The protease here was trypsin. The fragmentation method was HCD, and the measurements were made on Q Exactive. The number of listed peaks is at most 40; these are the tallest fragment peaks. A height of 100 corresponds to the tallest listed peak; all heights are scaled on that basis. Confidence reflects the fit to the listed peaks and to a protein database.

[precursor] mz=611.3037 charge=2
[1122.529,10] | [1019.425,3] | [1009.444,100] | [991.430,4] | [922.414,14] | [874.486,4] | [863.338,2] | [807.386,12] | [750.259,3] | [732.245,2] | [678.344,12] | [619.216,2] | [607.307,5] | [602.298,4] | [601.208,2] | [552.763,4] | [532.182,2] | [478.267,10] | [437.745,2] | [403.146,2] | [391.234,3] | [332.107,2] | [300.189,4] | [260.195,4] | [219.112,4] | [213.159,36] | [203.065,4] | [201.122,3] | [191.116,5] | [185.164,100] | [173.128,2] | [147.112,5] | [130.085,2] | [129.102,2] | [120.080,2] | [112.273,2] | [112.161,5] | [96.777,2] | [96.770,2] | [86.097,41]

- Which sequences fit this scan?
  VLSDESEAMLK
Estimated probability: 0.99
Runners-up: none close

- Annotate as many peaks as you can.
  immonium L/I at 86.097 | y1-H2O at 129.102 | y1-NH3 at 130.085 | y1 at 147.112 | internal LS-CO at 173.128 | a2 at 185.164 | internal LS at 201.122 | internal SD at 203.065 | b2 at 213.159 | y2 at 260.195 | b3 at 300.189 | internal SDE at 332.107 | y3 at 391.234 | y10-H2O++ at 552.763 | precursor-H2O++ at 602.298 | y6 at 678.344 | y7 at 807.386 | y8 at 922.414 | y9-H2O at 991.430 | y9 at 1009.444 | y10 at 1122.529

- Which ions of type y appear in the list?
  y1, y2, y3, y6, y7, y8, y9 and y10.

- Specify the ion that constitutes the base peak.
  The ion a2 gives the peak at m/z 185.164; it corresponds to the first 2 residues (VL), charge 1+, minus CO.